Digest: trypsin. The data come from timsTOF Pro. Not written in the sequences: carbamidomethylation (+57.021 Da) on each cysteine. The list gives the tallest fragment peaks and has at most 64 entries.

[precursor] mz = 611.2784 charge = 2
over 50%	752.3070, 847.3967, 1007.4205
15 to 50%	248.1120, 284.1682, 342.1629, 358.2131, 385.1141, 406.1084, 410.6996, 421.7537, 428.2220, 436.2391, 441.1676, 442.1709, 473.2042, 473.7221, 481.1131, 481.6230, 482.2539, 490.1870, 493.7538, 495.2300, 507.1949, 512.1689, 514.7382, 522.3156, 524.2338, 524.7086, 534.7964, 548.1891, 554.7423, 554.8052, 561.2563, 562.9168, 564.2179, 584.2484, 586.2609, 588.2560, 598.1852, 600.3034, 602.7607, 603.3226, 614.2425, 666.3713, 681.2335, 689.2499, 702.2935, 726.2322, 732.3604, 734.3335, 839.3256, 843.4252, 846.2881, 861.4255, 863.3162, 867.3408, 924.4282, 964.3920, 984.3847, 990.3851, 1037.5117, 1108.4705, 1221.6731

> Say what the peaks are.
m/z 284.1682: y2 +HK
m/z 603.3226: y5 +GYV
m/z 732.3604: y6 +E
m/z 847.3967: y7 +D
m/z 1007.4205: y8 +C
m/z 1108.4705: y9 +T
m/z 554.7423: y9^2+
m/z 490.1870: b4
m/z 839.3256: b7 +EGY
m/z 990.3851: y8-NH3
m/z 602.7607: prec-NH3^2+

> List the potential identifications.
ITCDEGYVHK 0.99